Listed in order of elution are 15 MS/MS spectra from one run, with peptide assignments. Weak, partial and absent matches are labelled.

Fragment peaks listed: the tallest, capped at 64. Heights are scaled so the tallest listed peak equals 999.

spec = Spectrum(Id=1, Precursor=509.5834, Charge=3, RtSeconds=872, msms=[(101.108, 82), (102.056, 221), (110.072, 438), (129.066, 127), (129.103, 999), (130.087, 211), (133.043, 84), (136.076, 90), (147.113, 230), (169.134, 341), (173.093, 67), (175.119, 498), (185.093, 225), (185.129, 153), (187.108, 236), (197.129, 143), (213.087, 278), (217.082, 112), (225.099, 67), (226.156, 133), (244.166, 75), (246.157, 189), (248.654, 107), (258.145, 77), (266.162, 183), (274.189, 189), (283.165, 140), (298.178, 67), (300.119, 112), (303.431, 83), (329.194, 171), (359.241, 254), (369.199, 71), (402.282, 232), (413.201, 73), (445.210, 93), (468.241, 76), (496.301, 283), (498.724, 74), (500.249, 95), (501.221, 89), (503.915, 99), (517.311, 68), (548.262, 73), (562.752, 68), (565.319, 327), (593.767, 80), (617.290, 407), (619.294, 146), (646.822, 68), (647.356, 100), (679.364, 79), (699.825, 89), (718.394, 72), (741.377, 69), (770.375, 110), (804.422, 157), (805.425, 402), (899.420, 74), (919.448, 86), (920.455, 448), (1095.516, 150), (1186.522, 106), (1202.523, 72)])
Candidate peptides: {"KP(ox)VTDAENC(cam)HLAR": 0.65}
Fragment matches:
mz,ion
175.119,y1
110.072,imm H
496.301,y4
359.241,y3
102.056,imm E
246.157,y2
770.375,y6
248.654,y4^2
1186.522,y10
503.915,prec-NH3^3
699.825,y12^2
133.043,imm C(cam)
101.108,a1
593.767,y10^2
899.420,y7

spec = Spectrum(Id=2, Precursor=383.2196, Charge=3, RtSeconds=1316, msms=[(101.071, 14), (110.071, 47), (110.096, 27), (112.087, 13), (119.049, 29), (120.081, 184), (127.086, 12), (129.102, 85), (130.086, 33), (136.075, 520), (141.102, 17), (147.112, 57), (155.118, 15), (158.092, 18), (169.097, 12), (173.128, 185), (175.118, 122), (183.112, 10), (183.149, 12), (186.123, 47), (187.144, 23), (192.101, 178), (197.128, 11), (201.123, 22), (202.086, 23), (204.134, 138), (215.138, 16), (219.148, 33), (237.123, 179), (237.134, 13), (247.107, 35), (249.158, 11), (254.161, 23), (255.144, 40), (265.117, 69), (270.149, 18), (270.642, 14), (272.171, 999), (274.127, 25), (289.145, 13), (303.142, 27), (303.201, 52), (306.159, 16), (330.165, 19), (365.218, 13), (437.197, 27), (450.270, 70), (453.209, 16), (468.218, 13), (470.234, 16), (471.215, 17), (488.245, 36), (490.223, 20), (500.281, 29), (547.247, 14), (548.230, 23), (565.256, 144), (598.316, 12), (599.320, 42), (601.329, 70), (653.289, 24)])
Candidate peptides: {"NTK(cam)SPLFVGK": 0.60, "(cam)-NTKSPLFVGK": 0.15}
Fragment matches under the best match:
mz,ion
120.081,imm F
204.134,y2
129.102,y1-H2O
450.270,y4
147.112,y1
303.201,y3
186.123,y2-H2O
488.245,b4
130.086,y1-NH3
471.215,b4-NH3
470.234,b4-H2O
365.218,y7-H2O^2

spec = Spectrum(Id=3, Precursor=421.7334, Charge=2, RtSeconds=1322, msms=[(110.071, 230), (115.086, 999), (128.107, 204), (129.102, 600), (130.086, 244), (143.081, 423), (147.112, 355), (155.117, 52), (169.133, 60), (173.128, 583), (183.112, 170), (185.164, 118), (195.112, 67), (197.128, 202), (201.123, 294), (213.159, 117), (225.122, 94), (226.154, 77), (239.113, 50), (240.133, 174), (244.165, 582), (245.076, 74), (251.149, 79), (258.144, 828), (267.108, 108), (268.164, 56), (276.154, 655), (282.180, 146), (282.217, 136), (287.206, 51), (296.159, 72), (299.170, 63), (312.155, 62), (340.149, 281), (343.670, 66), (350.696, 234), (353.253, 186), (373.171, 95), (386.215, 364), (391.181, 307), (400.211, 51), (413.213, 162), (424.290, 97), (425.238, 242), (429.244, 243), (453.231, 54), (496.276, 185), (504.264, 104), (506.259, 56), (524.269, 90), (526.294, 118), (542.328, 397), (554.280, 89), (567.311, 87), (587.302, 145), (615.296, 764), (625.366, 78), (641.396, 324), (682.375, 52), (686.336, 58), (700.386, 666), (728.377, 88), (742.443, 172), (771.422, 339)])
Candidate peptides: {"AALT(-h2o)IDEK": 0.90}
Fragment matches:
mz,ion
115.086,a2
258.144,y2-H2O
700.386,y6
276.154,y2
129.102,y1-H2O
143.081,b2
386.215,y7^2
147.112,y1
771.422,y7
391.181,y3
130.086,y1-NH3
425.238,int. LT(-h2o)ID
350.696,y6^2
197.128,int. LT(-h2o)
587.302,y5
504.264,y4
373.171,y3-H2O
567.311,b6
245.076,int. DE
312.155,int. T(-h2o)ID
169.133,int. LT(-h2o)-CO
268.164,int. ALT(-h2o)
682.375,y6-H2O

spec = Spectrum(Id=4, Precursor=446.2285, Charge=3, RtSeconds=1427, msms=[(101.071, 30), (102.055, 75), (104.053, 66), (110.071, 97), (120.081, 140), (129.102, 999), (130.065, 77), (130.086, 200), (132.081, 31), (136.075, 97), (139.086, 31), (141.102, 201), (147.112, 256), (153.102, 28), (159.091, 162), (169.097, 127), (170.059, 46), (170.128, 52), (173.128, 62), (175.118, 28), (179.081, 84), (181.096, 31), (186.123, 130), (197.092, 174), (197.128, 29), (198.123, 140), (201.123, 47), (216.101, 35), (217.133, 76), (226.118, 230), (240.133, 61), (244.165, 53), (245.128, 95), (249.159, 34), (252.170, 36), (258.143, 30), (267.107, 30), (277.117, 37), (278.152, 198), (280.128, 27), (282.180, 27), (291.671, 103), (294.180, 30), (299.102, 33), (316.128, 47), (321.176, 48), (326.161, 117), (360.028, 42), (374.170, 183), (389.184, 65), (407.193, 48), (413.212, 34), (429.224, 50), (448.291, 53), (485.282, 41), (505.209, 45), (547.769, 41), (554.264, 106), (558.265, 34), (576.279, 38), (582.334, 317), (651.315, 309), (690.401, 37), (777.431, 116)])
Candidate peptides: {"GK(cam)WEKPFEMK": 0.50, "(cam)-GKWEKPFEMK": 0.20}
Fragment matches under the best match:
mz,ion
129.102,y1-H2O
651.315,y5
147.112,y1
226.118,b2-NH3
130.086,y1-NH3
278.152,y2
374.170,int. PFE
159.091,imm W
120.081,imm F
326.161,y5^2
554.264,y4
102.055,imm E
104.053,imm M
389.184,y3-H2O
429.224,b3
407.193,y3
505.209,int. PFEM
547.769,y8^2
558.265,b4

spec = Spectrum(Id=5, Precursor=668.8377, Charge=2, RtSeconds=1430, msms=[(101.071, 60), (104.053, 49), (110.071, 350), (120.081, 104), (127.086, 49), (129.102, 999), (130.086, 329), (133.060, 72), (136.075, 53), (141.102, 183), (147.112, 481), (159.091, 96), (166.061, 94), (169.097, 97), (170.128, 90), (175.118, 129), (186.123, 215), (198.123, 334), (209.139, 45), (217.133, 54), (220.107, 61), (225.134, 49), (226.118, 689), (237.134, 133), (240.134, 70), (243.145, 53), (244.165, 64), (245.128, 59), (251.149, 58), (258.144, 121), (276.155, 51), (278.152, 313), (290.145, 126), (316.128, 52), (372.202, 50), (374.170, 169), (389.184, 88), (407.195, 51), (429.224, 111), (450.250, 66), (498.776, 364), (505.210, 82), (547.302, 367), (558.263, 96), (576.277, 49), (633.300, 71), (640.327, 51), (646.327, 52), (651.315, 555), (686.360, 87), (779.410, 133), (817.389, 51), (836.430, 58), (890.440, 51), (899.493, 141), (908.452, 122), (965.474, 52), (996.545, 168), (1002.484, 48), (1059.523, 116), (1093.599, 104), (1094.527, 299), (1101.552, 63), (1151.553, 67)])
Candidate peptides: none found

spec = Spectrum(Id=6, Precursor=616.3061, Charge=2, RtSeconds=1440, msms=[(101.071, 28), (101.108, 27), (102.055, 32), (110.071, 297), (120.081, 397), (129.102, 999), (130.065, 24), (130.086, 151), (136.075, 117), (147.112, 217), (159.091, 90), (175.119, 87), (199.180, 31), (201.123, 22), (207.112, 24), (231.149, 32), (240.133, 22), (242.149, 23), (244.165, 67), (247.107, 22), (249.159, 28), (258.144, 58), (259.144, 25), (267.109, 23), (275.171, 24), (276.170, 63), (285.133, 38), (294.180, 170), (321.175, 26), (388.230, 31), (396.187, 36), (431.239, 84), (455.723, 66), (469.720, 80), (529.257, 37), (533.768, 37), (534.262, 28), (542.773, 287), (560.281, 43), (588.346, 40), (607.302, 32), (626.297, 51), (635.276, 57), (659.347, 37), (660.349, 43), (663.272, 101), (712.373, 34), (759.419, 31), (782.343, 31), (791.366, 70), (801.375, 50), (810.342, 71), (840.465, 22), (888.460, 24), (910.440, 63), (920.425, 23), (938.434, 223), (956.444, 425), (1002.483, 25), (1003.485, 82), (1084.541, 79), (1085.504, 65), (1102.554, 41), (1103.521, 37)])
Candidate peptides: {"FKD(-h2o)LGEEHFK": 0.55, "FKDLGE(-h2o)EHFK": 0.30}
Fragment matches under the best match:
mz,ion
129.102,y1-H2O
956.444,y8
120.081,imm F
110.071,imm H
542.773,y9^2
938.434,b8
147.112,y1
294.180,y2
130.086,y1-NH3
431.239,y3
469.720,b8^2
1084.541,y9
1085.504,b9
276.170,b2
910.440,a8
801.375,b7
560.281,y4
285.133,int. HF
533.768,y9-H2O^2
102.055,imm E
607.302,prec-H2O^2
534.262,y9-NH3^2
101.108,imm K
259.144,b2-NH3
267.109,int. EH
920.425,b8-H2O

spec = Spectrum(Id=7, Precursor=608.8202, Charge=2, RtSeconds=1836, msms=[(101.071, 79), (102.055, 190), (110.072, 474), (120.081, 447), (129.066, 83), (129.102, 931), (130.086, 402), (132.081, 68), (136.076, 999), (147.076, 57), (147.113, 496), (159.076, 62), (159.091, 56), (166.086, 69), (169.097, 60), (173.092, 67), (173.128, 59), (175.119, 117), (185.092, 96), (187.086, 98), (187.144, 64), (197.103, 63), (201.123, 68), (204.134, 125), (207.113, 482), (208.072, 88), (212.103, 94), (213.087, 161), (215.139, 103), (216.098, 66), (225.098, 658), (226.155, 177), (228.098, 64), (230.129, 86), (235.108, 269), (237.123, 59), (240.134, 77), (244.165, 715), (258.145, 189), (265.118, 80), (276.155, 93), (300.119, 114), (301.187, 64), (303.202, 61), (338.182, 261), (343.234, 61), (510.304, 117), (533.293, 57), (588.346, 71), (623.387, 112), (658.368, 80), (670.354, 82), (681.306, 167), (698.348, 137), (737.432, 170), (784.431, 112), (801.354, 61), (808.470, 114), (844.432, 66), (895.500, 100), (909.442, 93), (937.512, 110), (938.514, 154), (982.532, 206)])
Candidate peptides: {"YASSANLH(ox)LPK": 0.75}
Fragment matches:
mz,ion
136.076,imm Y
129.102,y1-H2O
244.165,y2
147.113,y1
207.113,a2
110.072,imm H
130.086,y1-NH3
235.108,b2
982.532,y9
226.155,y2-H2O
737.432,y6
510.304,y4
808.470,y7
623.387,y5
895.500,y8
159.076,int. AS

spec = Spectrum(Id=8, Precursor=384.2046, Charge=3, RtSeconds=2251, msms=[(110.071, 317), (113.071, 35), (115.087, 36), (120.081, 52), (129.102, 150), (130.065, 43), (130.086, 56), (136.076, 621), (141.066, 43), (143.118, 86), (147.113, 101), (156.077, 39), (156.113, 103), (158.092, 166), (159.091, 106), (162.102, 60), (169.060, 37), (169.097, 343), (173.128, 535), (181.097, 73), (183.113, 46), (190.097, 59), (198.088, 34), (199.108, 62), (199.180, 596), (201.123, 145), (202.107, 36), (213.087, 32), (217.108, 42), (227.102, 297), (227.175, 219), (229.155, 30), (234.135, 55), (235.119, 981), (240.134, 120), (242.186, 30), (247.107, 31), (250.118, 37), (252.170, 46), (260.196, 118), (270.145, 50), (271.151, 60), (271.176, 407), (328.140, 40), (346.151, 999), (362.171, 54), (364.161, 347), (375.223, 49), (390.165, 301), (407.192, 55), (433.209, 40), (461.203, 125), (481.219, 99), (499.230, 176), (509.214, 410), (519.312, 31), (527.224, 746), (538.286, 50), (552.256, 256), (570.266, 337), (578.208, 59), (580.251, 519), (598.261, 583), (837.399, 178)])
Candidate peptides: {"LSISET(-h2o)YDLK": 0.30, "LSIS(-h2o)ETYDLK": 0.25, "LSISE(-h2o)TYDLK": 0.20}
Fragment matches under the best match:
mz,ion
136.076,imm Y
173.128,a2
837.399,y7
129.102,y1-H2O
201.123,b2
260.196,y2
147.113,y1
130.086,y1-NH3
538.286,y4
375.223,y3
183.113,b2-H2O
242.186,y2-H2O

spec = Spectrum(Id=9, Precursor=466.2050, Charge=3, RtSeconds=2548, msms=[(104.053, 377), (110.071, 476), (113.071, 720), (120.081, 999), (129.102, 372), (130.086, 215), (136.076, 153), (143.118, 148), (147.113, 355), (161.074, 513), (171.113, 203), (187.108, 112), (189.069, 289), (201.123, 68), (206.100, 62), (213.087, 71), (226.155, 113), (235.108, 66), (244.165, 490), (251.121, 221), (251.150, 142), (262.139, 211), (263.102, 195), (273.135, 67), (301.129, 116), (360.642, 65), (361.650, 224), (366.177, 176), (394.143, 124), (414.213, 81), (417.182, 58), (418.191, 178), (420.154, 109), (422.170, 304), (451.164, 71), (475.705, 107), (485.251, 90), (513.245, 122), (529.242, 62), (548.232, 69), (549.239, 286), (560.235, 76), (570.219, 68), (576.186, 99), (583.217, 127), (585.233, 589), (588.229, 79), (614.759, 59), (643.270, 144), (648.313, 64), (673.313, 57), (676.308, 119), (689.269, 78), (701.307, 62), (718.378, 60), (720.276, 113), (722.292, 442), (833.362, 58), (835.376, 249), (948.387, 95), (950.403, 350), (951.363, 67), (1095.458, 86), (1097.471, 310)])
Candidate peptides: no confident match

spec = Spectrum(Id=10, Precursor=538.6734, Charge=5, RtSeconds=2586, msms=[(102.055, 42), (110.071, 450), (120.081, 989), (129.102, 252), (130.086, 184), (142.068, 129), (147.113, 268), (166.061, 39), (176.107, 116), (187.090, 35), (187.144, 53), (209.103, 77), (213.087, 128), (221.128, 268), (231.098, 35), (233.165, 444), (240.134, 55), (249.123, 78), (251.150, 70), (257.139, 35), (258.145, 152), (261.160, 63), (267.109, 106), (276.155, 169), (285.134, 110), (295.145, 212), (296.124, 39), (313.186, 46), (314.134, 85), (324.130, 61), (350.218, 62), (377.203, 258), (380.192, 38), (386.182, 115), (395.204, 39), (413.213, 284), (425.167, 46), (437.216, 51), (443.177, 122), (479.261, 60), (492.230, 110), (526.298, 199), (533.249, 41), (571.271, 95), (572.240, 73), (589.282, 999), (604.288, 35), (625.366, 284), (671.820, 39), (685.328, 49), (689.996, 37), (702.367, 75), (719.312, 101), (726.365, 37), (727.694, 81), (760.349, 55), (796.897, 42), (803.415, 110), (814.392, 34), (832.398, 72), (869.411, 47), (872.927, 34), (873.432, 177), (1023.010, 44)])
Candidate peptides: no reliable match

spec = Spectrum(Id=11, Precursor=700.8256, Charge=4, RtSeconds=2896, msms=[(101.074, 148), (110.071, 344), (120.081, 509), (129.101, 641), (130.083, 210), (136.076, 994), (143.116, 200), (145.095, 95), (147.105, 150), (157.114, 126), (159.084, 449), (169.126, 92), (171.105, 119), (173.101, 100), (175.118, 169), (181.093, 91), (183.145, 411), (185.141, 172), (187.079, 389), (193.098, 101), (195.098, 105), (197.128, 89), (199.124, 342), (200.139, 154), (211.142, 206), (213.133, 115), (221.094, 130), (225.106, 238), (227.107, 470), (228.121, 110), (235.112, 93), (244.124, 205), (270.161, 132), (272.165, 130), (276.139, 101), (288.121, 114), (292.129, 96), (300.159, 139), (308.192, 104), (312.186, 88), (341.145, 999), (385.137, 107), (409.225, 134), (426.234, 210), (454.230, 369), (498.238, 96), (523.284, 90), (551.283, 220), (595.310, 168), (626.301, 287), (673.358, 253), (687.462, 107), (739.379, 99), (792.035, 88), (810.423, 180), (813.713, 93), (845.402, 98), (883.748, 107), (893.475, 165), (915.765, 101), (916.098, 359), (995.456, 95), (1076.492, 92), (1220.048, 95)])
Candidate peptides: {"YGYQWLSEEHQDAYHSANLVFSR": 0.35}
Fragment matches:
mz,ion
136.076,imm Y
120.081,imm F
110.071,imm H
175.118,y1
893.475,y8
409.225,y3
221.094,b2
193.098,a2
995.456,y17^2

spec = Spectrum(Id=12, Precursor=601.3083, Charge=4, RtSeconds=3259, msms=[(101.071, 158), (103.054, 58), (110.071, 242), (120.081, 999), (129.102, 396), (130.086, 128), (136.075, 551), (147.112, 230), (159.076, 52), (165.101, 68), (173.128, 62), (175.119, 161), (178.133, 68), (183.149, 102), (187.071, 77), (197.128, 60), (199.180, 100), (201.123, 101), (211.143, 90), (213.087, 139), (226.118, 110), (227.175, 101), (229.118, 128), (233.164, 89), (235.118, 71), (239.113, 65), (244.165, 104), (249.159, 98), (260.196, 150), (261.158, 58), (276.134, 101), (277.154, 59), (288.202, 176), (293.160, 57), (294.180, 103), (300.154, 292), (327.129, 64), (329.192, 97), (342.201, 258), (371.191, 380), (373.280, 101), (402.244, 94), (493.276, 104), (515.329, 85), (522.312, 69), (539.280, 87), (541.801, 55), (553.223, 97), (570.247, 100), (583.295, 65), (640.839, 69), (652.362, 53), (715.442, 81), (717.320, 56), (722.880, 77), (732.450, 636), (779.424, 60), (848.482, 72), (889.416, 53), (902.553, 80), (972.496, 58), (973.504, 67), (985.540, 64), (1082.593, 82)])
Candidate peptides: {"DKPDNFQLFQSPHGK(fo)DLLFK": 0.35}
Fragment matches:
mz,ion
120.081,imm F
129.102,y1-H2O
342.201,int. DLL
110.071,imm H
147.112,y1
101.071,imm Q
130.086,y1-NH3
226.118,b2-H2O
493.276,y8^2
294.180,y2
570.247,b5
553.223,b5-NH3
1082.593,y9
722.880,y12^2
848.482,y7
640.839,y11-NH3^2
985.540,y8
327.129,int. PDN
779.424,y13^2
277.154,y2-NH3
717.320,b6
541.801,y9^2

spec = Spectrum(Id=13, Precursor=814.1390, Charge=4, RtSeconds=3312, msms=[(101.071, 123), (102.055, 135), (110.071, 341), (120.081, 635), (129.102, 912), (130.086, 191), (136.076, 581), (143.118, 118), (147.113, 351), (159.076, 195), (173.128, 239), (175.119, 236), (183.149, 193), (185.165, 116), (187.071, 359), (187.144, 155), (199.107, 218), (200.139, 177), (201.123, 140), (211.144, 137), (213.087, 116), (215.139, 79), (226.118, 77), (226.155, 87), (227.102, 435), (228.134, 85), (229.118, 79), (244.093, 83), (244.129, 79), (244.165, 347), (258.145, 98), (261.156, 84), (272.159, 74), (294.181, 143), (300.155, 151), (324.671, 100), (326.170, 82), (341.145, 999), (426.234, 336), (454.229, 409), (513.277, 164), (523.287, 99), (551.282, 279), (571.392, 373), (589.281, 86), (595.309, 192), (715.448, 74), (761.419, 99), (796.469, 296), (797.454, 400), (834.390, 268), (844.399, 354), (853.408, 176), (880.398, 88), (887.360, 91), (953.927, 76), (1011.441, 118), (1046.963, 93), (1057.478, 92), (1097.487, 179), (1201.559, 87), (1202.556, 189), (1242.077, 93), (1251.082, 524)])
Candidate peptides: {"DAIPENLPPLTADFAEDKDVC(cys)KNYQEAK": 0.35}
Fragment matches:
mz,ion
129.102,y1-H2O
120.081,imm F
136.076,imm Y
1251.082,y21^2
187.071,b2
147.113,y1
834.390,y21^3
159.076,a2
130.086,y1-NH3
1202.556,y20^2
1097.487,y18^2
200.139,y2-H2O
300.155,b3
201.123,y2-NH3
102.055,imm E
101.071,imm Q
1011.441,y16^2
1046.963,y17^2
1242.077,y21-H2O^2
880.398,y14^2
1201.559,y9
953.927,y15^2
272.159,a3

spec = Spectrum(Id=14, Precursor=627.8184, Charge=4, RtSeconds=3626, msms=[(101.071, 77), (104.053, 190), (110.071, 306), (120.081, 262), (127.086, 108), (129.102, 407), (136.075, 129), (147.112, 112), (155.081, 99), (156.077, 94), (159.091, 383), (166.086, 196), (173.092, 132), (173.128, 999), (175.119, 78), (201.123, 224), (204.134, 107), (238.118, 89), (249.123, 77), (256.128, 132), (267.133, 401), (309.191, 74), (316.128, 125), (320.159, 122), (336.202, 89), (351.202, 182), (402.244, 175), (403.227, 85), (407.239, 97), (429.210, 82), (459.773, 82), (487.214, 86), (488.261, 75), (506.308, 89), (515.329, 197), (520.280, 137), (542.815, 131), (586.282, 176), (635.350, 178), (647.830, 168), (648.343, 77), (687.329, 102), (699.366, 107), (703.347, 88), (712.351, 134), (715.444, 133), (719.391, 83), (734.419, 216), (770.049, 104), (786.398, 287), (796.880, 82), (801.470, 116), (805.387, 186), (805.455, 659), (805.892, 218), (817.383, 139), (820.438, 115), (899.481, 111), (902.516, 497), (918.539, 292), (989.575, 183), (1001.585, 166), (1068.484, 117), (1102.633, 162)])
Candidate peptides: {"TVGGKEDVIWELLNHAQ(deam)EHFGK": 0.85, "TVGGKEDVIWELLN(deam)HAQEHFGK": 0.10}
Fragment matches under the best match:
mz,ion
173.128,a2
129.102,y1-H2O
159.091,imm W
110.071,imm H
786.398,b8
120.081,imm F
201.123,b2
805.892,y13^2 iso1
805.387,y13^2
351.202,y3
647.830,y11^2
817.383,y7
712.351,y12^2
1068.484,y9
147.112,y1
899.481,b9
204.134,y2
770.049,y20^3
687.329,b7
703.347,y12-H2O^2
429.210,int. IWE
796.880,y13-NH3^2
488.261,y4

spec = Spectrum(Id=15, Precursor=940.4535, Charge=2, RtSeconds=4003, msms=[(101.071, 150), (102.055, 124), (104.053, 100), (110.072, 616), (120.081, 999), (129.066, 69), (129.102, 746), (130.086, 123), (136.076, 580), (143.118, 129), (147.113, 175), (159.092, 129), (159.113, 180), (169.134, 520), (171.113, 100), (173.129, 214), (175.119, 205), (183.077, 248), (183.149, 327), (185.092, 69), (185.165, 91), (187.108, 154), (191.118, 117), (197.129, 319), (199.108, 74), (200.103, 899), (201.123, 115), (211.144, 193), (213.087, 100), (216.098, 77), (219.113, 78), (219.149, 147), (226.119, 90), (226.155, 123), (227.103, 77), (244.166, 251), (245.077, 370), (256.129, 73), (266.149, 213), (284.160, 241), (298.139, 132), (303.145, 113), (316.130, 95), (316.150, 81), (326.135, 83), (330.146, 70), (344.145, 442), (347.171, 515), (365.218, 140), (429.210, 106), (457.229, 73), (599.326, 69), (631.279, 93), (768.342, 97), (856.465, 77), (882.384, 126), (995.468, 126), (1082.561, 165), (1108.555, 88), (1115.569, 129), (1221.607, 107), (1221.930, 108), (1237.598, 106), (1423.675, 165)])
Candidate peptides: {"EDVIWELLNHAQEHF": 0.99}
Fragment matches:
mz,ion
120.081,imm F
110.072,imm H
344.145,b3
245.077,b2
1423.675,y11
101.071,imm Q
159.092,imm W
882.384,y7
995.468,y8
102.055,a1
303.145,y2
429.210,int. IWE
1237.598,y10
768.342,y6
631.279,y5
1108.555,y9
326.135,b3-H2O
316.150,a3
457.229,b4

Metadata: Organisms in this study: Homo sapiens and Mycobacterium tuberculosis H37Rv. EBC lyophilised; 35 µg protein in 5% SDS, TCEP/chloroacetamide, S-Trap trypsin digestion; nanoLC C18 50 cm, 60 min gradient, Q Exactive HF-X DDA top12 HCD; Mascot search against human and M. tuberculosis H37Rv. Experimental condition: material: exhaled breath condensate; extract: total protein, trypsin digest. The proteins underwent trypsin digestion. Acquisition instrument: Q Exactive HF-X.